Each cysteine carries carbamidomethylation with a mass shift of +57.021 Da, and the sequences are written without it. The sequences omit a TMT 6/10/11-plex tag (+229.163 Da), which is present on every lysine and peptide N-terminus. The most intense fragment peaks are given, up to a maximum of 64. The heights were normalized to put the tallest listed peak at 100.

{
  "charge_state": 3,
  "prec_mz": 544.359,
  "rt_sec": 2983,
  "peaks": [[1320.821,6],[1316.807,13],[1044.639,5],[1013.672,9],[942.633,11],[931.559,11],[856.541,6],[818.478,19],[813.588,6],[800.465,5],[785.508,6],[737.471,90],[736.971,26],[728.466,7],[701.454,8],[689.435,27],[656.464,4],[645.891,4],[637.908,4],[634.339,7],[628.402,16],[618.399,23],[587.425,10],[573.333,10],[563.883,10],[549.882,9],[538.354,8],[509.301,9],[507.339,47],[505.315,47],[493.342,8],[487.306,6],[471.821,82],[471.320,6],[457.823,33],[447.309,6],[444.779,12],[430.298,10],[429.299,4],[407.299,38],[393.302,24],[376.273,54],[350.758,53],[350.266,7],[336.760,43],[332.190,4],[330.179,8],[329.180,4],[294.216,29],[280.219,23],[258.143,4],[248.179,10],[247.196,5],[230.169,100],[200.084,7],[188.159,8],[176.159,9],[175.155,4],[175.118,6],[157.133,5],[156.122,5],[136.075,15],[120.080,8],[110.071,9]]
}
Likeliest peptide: KLLT[Formyl]ALEK (0.45); else KIIT[Formyl]ALEK (0.45)
These differ only by I and L, which have the same mass.
Assignments (first sequence): 230.17 is cleaved tag, 294.22 is b1++, 350.76 is b2++, 376.27 is y1+, 407.30 is b3++, 471.82 is b4++, 487.31 is y2-H2O+, 505.32 is y2+, 507.34 is b5++, 538.35 is parent-H2O+++, 563.88 is b6++, 587.43 is b1+, 618.40 is y3+, 628.40 is b7++, 689.44 is y4+, 800.47 is y5-H2O+, 813.59 is b3+, 818.48 is y5+, 931.56 is y6+, 942.63 is b4+, 1013.67 is b5+, 1044.64 is y7+

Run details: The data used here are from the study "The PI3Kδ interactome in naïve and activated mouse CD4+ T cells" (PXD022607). The sample was prepared from Mus musculus. Sample conditions: material: CD4+ T cell blasts; extract: streptavidin affinity purification; mixed: p110δ-AviTag vs control pull-down, unstimulated vs TCR-stimulated. Protease for the digest: trypsin. Data were collected with HCD fragmentation on Q Exactive Plus.